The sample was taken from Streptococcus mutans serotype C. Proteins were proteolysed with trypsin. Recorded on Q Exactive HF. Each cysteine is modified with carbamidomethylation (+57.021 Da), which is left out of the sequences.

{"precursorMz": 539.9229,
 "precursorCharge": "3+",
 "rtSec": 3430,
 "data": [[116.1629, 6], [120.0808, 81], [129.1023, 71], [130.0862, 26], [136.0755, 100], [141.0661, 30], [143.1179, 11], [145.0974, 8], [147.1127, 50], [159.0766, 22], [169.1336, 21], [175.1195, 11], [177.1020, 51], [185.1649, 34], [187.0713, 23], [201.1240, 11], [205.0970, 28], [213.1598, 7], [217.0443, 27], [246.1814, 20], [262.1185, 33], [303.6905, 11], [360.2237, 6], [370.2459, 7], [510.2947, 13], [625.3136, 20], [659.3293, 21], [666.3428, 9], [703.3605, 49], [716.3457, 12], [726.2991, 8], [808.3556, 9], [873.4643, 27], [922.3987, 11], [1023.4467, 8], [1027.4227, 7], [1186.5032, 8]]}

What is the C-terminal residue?
K, that is, lysine.

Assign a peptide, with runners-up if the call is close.
  ADNPREFYDTYVK, 0.99

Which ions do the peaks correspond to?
[(136.0755, "Imm-Y"), (120.0808, "Imm-F"), (129.1023, "y1-H2O"), (147.1127, "y1"), (130.0862, "y1-NH3"), (187.0713, "b2"), (159.0766, "a2"), (659.3293, "y10++"), (246.1814, "y2"), (625.3136, "y5"), (510.2947, "y4"), (716.3457, "y11++")]